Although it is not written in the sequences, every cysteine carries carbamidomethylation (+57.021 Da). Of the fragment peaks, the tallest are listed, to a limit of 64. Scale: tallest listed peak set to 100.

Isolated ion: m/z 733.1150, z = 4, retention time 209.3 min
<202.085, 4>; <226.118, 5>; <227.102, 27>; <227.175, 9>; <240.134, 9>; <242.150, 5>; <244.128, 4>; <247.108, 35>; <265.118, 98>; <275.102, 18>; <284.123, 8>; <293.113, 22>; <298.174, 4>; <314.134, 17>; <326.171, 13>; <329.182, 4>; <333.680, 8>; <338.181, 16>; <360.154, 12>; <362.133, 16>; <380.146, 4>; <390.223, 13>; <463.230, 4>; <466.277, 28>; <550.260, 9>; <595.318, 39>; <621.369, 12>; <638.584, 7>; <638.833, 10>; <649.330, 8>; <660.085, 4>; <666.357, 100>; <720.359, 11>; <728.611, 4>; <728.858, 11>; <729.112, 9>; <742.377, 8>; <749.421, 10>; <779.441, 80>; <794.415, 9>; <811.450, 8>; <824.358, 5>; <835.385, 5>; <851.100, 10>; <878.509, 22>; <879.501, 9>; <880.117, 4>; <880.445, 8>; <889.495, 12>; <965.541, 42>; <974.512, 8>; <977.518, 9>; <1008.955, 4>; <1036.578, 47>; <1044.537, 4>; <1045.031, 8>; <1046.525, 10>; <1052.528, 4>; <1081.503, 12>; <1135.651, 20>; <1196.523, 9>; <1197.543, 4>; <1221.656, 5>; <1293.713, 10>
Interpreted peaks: 338.181 = y2, 466.277 = y3, 595.318 = y4, 666.357 = y5, 333.680 = y5++, 779.441 = y6, 390.223 = y6++, 878.509 = y7, 965.541 = y8, 1036.578 = y9, 1135.651 = y10, 1293.713 = y12, 794.415 = y14++, 1044.537 = y19++, 742.377 = y20+++, 660.085 = y24++++, 293.113 = b2, 380.146 = b3, 550.260 = b10++, 649.330 = y5-NH3, 275.102 = b2-H2O, 362.133 = b3-H2O, 824.358 = b7-H2O, 1081.503 = b10-H2O, 1196.523 = b11-H2O, 265.118 = a2, 728.611 = prec-H2O++++, 728.858 = prec-NH3++++, 227.102 = int PE, 242.150 = int AVA, 244.128 = int DK, 314.134 = int SPE, 326.171 = int PEV, 329.182 = int AEK, 463.230 = int PEVH, 729.112 = prec-NH3++++ M+1, 1045.031 = y19++ M+1
Possible identities:
#1 EYSPEVHSAVDKFM(ox)SAVASVLAEKYR [99%]
Mods: oxidation on M14 | Formula: C130H201N33O42S | Monoisotopic mass: 2928.4328 Da | Precursor mass error: -0.6 ppm | Explained intensity: 76% | Bonds covered: 16 of 25 | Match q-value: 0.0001 | From protein: Hemoglobin alpha, subunit D (HBAD, B5FXM1) | Protein's organism: Taeniopygia guttata | Measured neutral mass: 2928.431 Da | Stretches of unproven order: E1-Y2, P4-V6, S8-V10, D11-K12, F13-M14, S15-A16, Y25-R26

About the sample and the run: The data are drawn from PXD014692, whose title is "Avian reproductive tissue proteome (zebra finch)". The material is from Taeniopygia guttata. The peptides result from digestion with trypsin. The measurements used Q Exactive as the mass spectrometer and HCD for fragmentation.